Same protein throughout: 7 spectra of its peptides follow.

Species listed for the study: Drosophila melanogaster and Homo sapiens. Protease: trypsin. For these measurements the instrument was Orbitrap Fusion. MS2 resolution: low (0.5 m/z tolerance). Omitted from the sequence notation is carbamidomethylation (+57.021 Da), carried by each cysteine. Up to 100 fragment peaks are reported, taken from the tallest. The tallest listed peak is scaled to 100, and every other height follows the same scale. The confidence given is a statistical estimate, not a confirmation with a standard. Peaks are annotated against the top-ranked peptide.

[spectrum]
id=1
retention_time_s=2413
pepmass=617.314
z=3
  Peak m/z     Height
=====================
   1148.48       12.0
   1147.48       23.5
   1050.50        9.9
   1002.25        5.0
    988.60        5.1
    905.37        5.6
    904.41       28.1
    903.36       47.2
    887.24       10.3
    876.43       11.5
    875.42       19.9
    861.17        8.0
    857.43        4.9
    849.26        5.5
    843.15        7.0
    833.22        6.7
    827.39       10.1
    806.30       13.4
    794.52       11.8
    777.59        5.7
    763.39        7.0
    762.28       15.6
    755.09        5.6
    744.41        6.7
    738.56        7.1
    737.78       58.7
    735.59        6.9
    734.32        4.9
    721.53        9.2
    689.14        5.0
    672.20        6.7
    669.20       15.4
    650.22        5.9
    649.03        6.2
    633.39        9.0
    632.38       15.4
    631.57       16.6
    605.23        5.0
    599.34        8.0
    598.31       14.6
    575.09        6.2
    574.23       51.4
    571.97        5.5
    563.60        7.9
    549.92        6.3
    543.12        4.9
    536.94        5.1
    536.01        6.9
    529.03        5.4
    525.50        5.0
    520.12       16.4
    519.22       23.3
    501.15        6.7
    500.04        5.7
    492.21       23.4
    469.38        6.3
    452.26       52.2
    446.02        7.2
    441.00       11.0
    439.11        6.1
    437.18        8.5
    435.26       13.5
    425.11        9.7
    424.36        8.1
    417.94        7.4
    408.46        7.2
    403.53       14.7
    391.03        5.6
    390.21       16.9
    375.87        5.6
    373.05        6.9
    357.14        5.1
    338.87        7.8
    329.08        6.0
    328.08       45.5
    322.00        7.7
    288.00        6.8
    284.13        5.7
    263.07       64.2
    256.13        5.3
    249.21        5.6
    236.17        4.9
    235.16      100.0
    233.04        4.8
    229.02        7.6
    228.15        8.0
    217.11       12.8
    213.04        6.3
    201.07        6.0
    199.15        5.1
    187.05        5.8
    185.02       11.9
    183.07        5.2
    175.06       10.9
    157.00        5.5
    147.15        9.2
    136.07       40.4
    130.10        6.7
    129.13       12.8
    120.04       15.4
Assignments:
* 175.06 = y1
* 288.00 = y2
* 598.31 = y4
* 669.20 = y5
* 806.30 = y6
* 403.53 = y6²⁺
* 903.36 = y7
* 452.26 = y7²⁺
* 1050.50 = y8
* 1147.48 = y9
* 574.23 = y9²⁺
* 631.57 = y10²⁺
* 737.78 = y12²⁺
* 492.21 = y12³⁺
* 794.52 = y13²⁺
* 263.07 = b2
* 157.00 = y1-H2O
* 235.16 = a2
* 120.04 = Imm-F
* 136.07 = Imm-Y
* 904.41 = y7+i
* 1148.48 = y9+i
Candidate: VYLPDDPFPHAFYLR, secure

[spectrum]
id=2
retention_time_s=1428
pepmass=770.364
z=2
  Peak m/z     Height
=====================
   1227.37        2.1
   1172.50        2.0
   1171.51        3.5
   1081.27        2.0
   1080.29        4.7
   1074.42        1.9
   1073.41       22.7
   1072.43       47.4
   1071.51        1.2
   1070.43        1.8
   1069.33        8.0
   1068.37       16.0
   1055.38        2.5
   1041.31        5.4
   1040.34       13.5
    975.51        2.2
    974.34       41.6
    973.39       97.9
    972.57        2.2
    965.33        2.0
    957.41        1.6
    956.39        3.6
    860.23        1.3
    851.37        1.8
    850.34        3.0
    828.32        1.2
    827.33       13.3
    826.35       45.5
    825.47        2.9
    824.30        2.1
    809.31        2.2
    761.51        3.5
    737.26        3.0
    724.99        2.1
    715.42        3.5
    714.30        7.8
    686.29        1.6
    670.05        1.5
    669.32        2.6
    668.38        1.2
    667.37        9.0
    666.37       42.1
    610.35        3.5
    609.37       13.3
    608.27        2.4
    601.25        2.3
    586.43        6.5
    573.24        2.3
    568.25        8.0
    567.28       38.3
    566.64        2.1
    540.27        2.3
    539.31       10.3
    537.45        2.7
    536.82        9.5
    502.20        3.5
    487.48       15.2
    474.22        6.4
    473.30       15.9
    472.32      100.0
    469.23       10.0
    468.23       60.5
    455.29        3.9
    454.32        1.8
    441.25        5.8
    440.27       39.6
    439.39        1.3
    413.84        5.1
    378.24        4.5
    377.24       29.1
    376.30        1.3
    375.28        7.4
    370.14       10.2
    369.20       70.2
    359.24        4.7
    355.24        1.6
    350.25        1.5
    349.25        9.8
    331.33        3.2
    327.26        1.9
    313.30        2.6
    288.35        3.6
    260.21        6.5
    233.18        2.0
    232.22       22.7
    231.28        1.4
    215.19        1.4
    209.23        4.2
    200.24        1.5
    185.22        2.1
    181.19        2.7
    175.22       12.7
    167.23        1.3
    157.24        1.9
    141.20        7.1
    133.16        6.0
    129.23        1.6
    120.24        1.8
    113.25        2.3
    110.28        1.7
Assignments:
* 175.22 = y1
* 288.35 = y2
* 375.28 = y3
* 472.32 = y4
* 609.37 = y5
* 666.37 = y6
* 826.35 = y7
* 413.84 = y7²⁺
* 973.39 = y8
* 487.48 = y8²⁺
* 1072.43 = y9
* 536.82 = y9²⁺
* 1171.51 = y10
* 586.43 = y10²⁺
* 209.23 = b2
* 369.20 = b3
* 468.23 = b4
* 567.28 = b5
* 714.30 = b6
* 1068.37 = b9
* 455.29 = y4-NH3
* 809.31 = y7-NH3
* 956.39 = y8-NH3
* 181.19 = a2
* 440.27 = a4
* 539.31 = a5
* 761.51 = p-H2O²⁺
* 370.14 = b3+i
* 376.30 = y3+i
* 469.23 = b4+i
* 473.30 = y4+i
* 568.25 = b5+i
* 610.35 = y5+i
* 667.37 = y6+i
* 715.42 = b6+i
* 827.33 = y7+i
* 957.41 = y8-NH3+i
* 974.34 = y8+i
* 1069.33 = b9+i
* 1073.41 = y9+i
* 1172.50 = y10+i
Candidate: (pyro)-QPCVVFCGHPSLR, secure

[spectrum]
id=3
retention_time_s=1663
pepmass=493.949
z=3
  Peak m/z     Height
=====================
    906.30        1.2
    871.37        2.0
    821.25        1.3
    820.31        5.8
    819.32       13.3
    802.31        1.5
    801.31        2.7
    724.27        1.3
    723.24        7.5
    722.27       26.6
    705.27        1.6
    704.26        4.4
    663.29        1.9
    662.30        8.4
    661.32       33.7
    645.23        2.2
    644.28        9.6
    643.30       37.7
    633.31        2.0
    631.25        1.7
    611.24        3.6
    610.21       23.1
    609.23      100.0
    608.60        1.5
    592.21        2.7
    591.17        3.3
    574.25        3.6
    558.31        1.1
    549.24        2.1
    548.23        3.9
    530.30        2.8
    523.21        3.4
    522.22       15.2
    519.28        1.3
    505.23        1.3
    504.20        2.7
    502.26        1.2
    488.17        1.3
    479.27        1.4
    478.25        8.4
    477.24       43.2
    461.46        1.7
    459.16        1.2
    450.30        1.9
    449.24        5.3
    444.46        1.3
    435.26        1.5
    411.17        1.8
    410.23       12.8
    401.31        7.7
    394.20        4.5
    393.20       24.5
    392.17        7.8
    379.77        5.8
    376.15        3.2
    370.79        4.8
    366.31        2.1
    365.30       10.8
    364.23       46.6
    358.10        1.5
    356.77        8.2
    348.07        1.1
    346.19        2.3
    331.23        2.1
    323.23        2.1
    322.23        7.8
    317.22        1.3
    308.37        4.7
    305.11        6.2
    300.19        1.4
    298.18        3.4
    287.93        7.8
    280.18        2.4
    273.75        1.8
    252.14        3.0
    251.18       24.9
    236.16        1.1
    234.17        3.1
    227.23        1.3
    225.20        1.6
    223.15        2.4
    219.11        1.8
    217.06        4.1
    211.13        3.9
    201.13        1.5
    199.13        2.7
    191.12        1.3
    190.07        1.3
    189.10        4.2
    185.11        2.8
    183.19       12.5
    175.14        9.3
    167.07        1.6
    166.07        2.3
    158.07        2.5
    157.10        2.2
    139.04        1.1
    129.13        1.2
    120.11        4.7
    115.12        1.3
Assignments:
* 175.14 = y1
* 393.20 = y3
* 522.22 = y4
* 609.23 = y5
* 722.27 = y6
* 819.32 = y7
* 410.23 = y7²⁺
* 251.18 = b2
* 364.23 = b3
* 477.24 = b4
* 574.25 = b5
* 661.32 = b6
* 331.23 = b6²⁺
* 379.77 = b7²⁺
* 157.10 = y1-H2O
* 158.07 = y1-NH3
* 376.15 = y3-NH3
* 504.20 = y4-H2O
* 346.19 = b3-H2O
* 223.15 = a2
* 120.11 = Imm-F
* 365.30 = b3+i
* 394.20 = y3+i
* 478.25 = b4+i
* 523.21 = y4+i
* 610.21 = y5+i
* 662.30 = b6+i
* 723.24 = y6+i
* 820.31 = y7+i
Candidate: LHLLPSPLSEAFR, secure

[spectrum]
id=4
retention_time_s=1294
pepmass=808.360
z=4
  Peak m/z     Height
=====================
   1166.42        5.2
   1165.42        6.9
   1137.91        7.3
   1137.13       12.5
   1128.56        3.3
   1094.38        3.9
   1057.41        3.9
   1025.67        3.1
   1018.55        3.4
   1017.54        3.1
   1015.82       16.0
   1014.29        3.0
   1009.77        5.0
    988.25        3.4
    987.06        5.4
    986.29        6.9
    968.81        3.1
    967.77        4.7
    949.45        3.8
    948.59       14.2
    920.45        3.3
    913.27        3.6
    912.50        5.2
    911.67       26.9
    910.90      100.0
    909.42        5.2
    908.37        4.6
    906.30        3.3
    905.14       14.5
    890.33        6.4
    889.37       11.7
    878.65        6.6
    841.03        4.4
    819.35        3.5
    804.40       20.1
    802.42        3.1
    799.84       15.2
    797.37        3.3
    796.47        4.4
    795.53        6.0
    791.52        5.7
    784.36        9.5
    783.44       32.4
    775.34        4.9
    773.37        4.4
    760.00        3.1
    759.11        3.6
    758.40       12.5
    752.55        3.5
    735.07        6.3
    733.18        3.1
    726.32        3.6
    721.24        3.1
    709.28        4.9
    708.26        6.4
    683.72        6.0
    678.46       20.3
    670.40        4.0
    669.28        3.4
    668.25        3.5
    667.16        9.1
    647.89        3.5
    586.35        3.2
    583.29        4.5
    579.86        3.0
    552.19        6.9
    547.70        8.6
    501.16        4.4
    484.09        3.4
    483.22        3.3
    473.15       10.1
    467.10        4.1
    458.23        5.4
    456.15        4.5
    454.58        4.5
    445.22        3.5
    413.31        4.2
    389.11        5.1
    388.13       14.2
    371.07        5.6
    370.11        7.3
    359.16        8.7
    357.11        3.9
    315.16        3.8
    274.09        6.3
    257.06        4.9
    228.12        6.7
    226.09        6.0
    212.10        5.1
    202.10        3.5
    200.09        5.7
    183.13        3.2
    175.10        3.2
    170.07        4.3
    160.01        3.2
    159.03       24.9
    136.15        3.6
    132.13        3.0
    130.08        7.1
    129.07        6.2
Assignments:
* 175.10 = y1
* 552.19 = y4
* 667.16 = y5
* 908.37 = y7
* 1094.38 = y9
* 547.70 = y9²⁺
* 783.44 = y13²⁺
* 1137.13 = y19²⁺
* 758.40 = y19³⁺
* 910.90 = y23³⁺
* 948.59 = y24³⁺
* 1015.82 = y26³⁺
* 274.09 = b2
* 388.13 = b3
* 501.16 = b4
* 473.15 = a4
* 159.03 = Imm-W
* 389.11 = b3+i
* 668.25 = y5+i
Candidate: WSNLPNFVPSRDHDPQMDGELKDCCGR, secure

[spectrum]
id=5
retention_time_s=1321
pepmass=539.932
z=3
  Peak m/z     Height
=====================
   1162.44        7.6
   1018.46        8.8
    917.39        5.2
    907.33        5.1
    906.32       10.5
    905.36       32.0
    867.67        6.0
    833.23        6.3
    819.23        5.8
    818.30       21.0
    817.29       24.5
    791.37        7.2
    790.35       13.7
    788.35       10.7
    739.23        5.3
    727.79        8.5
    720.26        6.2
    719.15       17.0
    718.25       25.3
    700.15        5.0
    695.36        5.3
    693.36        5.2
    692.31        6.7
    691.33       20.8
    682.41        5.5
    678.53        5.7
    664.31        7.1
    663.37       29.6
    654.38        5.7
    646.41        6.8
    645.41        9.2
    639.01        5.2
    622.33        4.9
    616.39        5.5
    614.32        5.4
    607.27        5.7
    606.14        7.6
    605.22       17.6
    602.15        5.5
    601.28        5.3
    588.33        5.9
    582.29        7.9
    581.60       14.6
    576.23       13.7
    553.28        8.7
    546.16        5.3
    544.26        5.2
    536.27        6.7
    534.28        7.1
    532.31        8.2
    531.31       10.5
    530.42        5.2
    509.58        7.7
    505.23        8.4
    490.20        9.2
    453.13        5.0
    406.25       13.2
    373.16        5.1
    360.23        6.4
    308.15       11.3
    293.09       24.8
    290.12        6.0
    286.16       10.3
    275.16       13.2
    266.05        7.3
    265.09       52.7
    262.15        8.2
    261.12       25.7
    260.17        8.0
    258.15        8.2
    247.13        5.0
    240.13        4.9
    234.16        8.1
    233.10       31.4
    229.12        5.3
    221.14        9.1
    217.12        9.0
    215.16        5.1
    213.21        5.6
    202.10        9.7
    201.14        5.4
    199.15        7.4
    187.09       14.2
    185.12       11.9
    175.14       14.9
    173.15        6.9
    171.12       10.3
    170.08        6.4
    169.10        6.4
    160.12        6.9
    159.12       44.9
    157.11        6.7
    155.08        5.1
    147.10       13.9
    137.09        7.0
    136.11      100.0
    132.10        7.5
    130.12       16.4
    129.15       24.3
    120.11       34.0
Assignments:
* 147.10 = y1
* 275.16 = y2
* 406.25 = y3
* 505.23 = y4
* 576.23 = y5
* 691.33 = y6
* 790.35 = y7
* 905.36 = y8
* 1018.46 = y9
* 553.28 = y10²⁺
* 293.09 = b2
* 258.15 = y2-NH3
* 265.09 = a2
* 663.37 = y12²⁺ or b12-H2O²⁺
* 136.11 = Imm-Y
* 692.31 = y6+i
* 791.37 = y7+i
* 906.32 = y8+i
Candidate: YEYGSIDVDAVMKK, secure

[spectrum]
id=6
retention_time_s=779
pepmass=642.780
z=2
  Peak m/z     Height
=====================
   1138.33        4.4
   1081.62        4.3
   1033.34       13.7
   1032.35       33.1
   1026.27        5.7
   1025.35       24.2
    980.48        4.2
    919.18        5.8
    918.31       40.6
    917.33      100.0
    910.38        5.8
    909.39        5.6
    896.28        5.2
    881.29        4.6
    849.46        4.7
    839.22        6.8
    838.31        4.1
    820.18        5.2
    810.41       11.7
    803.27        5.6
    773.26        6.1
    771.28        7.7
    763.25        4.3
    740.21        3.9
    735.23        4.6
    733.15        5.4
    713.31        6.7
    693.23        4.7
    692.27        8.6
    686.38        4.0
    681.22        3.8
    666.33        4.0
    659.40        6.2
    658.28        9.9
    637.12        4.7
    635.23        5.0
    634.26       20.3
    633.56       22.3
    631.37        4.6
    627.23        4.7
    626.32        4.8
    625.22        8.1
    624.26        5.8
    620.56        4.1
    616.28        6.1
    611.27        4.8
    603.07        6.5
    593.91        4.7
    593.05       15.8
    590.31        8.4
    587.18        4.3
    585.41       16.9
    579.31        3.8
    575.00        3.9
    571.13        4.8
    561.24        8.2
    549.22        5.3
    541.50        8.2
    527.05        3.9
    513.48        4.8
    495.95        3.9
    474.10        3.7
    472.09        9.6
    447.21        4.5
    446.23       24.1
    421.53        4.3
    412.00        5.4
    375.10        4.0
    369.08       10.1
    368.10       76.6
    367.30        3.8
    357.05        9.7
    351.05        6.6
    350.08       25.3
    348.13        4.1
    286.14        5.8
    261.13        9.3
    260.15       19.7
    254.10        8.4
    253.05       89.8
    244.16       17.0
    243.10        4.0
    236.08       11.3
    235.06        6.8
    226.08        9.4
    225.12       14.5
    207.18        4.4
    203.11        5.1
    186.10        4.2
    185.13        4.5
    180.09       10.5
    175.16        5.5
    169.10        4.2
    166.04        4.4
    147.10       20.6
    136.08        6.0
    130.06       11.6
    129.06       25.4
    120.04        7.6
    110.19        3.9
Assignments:
* 147.10 = y1
* 260.15 = y2
* 446.23 = y4
* 561.24 = y5
* 692.27 = y6
* 917.33 = y8
* 1032.35 = y9
* 585.41 = y10²⁺
* 253.05 = b2
* 368.10 = b3
* 593.05 = b5
* 839.22 = b7
* 896.28 = b8
* 1025.35 = b9
* 1138.33 = b10
* 129.06 = y1-H2O
* 243.10 = y2-NH3
* 803.27 = y7-NH3
* 235.06 = b2-H2O
* 236.08 = b2-NH3
* 350.08 = b3-H2O
* 225.12 = a2
* 633.56 = p-H2O²⁺
* 351.05 = b3-H2O+i
* 369.08 = b3+i
* 593.91 = b5+i
* 693.23 = y6+i
* 918.31 = y8+i
* 1026.27 = b9+i
* 1033.34 = y9+i
Candidate: DHDPQMDGELK, secure

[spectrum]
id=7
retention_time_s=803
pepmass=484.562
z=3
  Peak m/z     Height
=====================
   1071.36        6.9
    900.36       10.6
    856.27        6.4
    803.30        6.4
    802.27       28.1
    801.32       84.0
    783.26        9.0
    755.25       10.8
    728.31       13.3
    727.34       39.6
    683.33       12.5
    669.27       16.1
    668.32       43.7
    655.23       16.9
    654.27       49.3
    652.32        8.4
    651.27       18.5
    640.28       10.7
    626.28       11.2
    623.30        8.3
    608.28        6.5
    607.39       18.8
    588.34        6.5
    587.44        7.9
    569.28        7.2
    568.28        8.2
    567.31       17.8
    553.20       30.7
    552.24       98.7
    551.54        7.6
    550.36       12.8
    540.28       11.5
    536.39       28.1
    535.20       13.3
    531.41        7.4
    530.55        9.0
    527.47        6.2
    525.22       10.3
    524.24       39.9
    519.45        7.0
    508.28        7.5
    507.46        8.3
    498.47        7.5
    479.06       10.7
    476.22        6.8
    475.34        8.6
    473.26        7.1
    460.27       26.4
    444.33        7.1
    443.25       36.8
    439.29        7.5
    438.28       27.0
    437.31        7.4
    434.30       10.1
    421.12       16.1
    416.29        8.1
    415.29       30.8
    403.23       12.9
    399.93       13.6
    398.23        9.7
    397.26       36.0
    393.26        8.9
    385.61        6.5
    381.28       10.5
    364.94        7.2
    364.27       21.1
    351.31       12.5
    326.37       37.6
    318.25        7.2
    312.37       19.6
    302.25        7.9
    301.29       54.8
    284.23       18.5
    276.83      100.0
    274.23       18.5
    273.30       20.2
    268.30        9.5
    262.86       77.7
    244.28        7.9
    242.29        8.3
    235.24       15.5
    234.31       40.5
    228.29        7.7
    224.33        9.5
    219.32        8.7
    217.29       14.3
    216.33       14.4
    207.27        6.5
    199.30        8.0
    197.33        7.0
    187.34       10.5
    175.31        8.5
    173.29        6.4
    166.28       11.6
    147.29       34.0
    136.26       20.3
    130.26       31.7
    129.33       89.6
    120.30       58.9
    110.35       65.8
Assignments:
* 147.29 = y1
* 234.31 = y2
* 381.28 = y3
* 438.28 = y4
* 567.31 = y5
* 654.27 = y6
* 801.32 = y7
* 900.36 = y8
* 519.45 = y9²⁺
* 301.29 = b2
* 415.29 = b3
* 552.24 = b4
* 276.83 = b4²⁺
* 651.27 = b5
* 326.37 = b5²⁺
* 399.93 = b6²⁺
* 443.25 = b7²⁺
* 1071.36 = b9
* 536.39 = b9²⁺
* 364.27 = y3-NH3
* 550.36 = y5-NH3
* 397.26 = b3-H2O
* 535.20 = b4-NH3
* 434.30 = b7-H2O²⁺
* 527.47 = b9-H2O²⁺
* 273.30 = a2
* 110.35 = Imm-H
* 120.30 = Imm-F
* 136.26 = Imm-Y
* 398.23 = b3-H2O+i
* 416.29 = b3+i
* 439.29 = y4+i
* 553.20 = b4+i
* 568.28 = y5+i
* 652.32 = b5+i
* 655.23 = y6+i
* 802.27 = y7+i
Candidate: HYNHVFSEGFSK, secure

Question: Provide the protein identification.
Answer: Integrator complex subunit 9 (IntS9, Q95TS5, Drosophila melanogaster).

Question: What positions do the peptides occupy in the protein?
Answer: WSNLPNFVPSRDHDPQMDGELKDCCGR (49-75), DHDPQMDGELK (60-70), LHLLPSPLSEAFR (161-173), VYLPDDPFPHAFYLR (354-368), HYNHVFSEGFSK (374-385), QPCVVFCGHPSLR (389-401), YEYGSIDVDAVMKK (580-593).

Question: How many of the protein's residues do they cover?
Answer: Of 654 residues, they cover 94 (14%).